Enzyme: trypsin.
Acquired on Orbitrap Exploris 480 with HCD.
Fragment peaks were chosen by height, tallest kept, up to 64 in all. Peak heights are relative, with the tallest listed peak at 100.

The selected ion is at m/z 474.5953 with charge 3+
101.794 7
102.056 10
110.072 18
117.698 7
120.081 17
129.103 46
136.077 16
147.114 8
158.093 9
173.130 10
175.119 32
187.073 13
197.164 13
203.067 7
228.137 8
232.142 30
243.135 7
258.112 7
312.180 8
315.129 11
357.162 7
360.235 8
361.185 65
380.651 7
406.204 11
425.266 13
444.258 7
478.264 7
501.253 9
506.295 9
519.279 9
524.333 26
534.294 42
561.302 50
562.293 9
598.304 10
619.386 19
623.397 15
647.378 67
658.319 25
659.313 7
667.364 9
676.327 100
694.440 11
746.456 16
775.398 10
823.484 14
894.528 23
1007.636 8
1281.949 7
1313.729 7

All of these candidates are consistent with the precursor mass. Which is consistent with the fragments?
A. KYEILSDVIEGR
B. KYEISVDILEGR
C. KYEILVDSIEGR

C = KYEILVDSIEGR.

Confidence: high
Fragment ions:
102.056 → imm. E
136.077 → imm. Y
158.093 → y_1-NH3
175.119 → y_1
187.073 → int EG
203.067 → int DS
232.142 → y_2
243.135 → int EI
361.185 → y_3
534.294 → b_4
561.302 → y_5
619.386 → a_5
647.378 → b_5
658.319 → y_6-H2O
676.327 → y_6
746.456 → b_6
775.398 → y_7
Likely interfering peptide: VGEQIAEAVVLHR, 3+, precursor 474.27. Ions: y_2 312.180, y_3 425.266, y_4 524.333, y_5 623.397, y_6 694.440, y_7 823.484